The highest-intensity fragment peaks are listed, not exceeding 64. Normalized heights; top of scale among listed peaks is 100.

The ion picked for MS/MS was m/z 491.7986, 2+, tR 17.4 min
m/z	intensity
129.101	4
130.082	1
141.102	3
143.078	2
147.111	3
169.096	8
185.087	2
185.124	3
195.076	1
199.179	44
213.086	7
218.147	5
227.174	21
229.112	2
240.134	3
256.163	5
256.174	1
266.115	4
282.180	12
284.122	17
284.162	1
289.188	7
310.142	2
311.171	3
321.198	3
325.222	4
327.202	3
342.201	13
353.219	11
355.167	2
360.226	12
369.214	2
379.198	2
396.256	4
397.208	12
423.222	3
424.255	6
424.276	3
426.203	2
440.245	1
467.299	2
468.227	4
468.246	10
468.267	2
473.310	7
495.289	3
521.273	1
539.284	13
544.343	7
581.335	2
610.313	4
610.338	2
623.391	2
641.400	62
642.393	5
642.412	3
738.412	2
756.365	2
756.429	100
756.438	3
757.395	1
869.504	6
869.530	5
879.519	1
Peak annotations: {"129.101": "y1-H2O+", "141.102": "internal-PA-CO", "147.111": "y1+", "169.096": "internal-PA", "199.179": "a2+", "213.086": "internal-DP", "218.147": "y2+", "227.174": "b2+", "256.163": "internal-ALA", "282.180": "internal-PAL", "284.122": "internal-DPA", "289.188": "y3+", "321.198": "y7++", "327.202": "internal-ALAA", "342.201": "b3+", "353.219": "internal-PALA", "360.226": "y4+", "397.208": "internal-IDPA", "424.255": "internal-PALAA", "473.310": "y5+", "495.289": "internal-PALAAA", "544.343": "y6+", "641.400": "y7+", "738.412": "y8-H2O+", "756.429": "y8+", "869.504": "y9+"}
Top hit: LIDPALAAAK (near certain, 99%)
Modified residues: none
Formula: C45H79N11O13
Mass error: -3.3 ppm
Matched intensity: 78%
Bonds covered: 9 of 9
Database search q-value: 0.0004
Measured neutral mass: 981.583 Da
Order not fixed by the main ion series: none

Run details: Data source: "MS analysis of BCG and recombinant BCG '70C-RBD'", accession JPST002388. The sample: organism: Mycobacterium bovis BCG; medium: Sauton medium; extract: SDS-PAGE gel band, in-gel trypsin digest. The proteins underwent trypsin digestion. Which instrument? TripleTOF 5600.